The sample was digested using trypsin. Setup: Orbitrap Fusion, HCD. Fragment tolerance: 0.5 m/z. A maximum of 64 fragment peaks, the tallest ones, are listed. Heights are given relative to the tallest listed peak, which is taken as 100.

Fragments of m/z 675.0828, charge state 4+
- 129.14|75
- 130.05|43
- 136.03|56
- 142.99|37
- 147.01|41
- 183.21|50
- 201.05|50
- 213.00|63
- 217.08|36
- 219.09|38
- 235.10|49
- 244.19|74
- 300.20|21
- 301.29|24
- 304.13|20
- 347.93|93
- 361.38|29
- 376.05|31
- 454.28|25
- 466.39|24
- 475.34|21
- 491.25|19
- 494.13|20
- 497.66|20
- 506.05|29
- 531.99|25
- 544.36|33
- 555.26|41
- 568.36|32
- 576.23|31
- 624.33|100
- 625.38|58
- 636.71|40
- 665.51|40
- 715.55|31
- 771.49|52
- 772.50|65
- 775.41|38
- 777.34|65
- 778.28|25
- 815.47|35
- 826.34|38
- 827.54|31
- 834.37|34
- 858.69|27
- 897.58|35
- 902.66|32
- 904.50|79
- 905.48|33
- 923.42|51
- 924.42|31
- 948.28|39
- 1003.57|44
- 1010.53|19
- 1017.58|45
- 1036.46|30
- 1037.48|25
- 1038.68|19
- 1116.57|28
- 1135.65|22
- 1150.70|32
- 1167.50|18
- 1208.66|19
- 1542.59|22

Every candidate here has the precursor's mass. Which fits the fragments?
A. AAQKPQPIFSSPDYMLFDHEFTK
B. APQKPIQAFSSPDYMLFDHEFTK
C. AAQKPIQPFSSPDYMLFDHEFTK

The peptide is AAQKPQPIFSSPDYMLFDHEFTK (A).

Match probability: 0.99
Fragment assignments: y1+ (147.01), y7+ (923.42), y8+ (1036.46), y9+ (1167.50), y12+ (1542.59), y13++ (815.47), y14++ (858.69), b2+ (142.99), b6+ (624.33), b7++ (361.38), b8+ (834.37), b9++ (491.25), y1-H2O+ (129.14), imm. Y (136.03), y7+ M+1 (924.42)